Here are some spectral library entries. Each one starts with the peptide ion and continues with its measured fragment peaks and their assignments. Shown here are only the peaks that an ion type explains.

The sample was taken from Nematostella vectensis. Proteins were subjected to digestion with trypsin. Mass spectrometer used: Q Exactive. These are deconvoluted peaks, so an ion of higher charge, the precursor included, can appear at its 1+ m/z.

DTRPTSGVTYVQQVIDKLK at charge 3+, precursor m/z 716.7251
228.134: 540 (int VQ)
244.129: 544 (int DK)
260.197: 570 (y2)
356.192: 502 (int VQQ)
357.214: 517 (int IDK)
373.181: 414 (b3)
388.292: 1307 (y3)
477.292: 390 (y8-H2O²⁺)
486.300: 477 (y8²⁺)
503.321: 978 (y4)
589.293: 565 (b11²⁺)
616.401: 1729 (y5)
814.405: 2932 (b8)
826.498: 2734 (y7-NH3)
843.530: 2015 (y7)
897.438: 3752 (b9-H2O)
915.452: 6079 (b9)
953.575: 449 (y8-H2O)
954.566: 3223 (y8-NH3)
971.589: 2722 (y8)
1050.521: 1373 (a10)
1060.502: 1519 (b10-H2O)
1070.654: 2345 (y9)
1078.516: 5347 (b10)
1177.584: 2087 (b11)
1233.725: 622 (y10)
1305.653: 815 (b12)
1775.979: 508 (y16)
2002.056: 719 (b18)
2033.135: 3972 (y18)
2148.169: 10000 (precursor)
Assignment confidence: high